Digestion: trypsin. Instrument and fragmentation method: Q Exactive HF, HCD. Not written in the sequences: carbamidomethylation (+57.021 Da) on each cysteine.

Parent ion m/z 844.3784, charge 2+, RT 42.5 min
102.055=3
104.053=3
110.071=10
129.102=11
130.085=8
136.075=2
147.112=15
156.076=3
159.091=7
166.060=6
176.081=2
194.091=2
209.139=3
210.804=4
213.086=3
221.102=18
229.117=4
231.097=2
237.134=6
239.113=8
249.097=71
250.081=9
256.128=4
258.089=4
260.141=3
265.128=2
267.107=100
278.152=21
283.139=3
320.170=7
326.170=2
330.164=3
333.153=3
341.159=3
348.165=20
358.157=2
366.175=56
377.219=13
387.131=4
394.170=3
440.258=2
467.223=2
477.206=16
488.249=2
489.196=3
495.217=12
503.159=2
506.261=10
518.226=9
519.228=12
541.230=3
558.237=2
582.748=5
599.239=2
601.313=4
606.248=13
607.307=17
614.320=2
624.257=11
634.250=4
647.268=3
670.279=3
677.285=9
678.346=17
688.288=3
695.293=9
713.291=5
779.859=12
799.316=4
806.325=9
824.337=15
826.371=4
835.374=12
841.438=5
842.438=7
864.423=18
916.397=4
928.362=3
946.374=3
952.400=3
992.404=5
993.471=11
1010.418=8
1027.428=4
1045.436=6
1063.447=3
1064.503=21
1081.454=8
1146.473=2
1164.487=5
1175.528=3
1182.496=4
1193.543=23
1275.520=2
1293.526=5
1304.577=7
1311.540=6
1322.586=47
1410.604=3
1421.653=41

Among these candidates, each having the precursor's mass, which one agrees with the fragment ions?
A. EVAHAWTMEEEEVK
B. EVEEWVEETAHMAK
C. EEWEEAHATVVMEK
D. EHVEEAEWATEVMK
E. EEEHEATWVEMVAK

(D)
The b and y ion matches total 3 for A, 4 for B, 4 for C, 25 for D and 2 for E.

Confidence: confident, 99%
Identified fragments: b2 267.11; b2-H2O 249.10; b3 366.18; y11 1322.59; y12 1421.65; y10 1193.54; y9 1064.50; y2 278.15; b3-H2O 348.17; y7 864.42; y5 607.31; y6 678.35; b4-H2O 477.21; b7 824.34; y1 147.11; b5-H2O 606.25; y3 377.22; y13^2 779.86; parent-H2O^2 835.37; b4 495.22; y8 993.47; y1-H2O 129.10; b5 624.26; y4 506.26; imm. H 110.07; b6 695.29; b7-H2O 806.33; b6-H2O 677.29; b9 1081.45; a2 239.11; y1-NH3 130.09; b8 1010.42; imm. W 159.09; y11-H2O 1304.58; b11 1311.54; int(HV) 237.13; b11-H2O 1293.53; b10-H2O 1164.49; b10-H2O^2 582.75; b8-H2O 992.40; int(VE) 229.12; b10 1182.50; b9-H2O 1063.45; y2-H2O 260.14; a1 102.06; imm. M 104.05; b9^2 541.23; int(TEV) 330.16; y10-H2O 1175.53; int(HV-CO) 209.14; b11-H2O^2 647.27; b12 1410.60; int(TE-H2O) 213.09; y4-H2O 488.25; a4 467.22; int(TE) 231.10; int(VEE) 358.16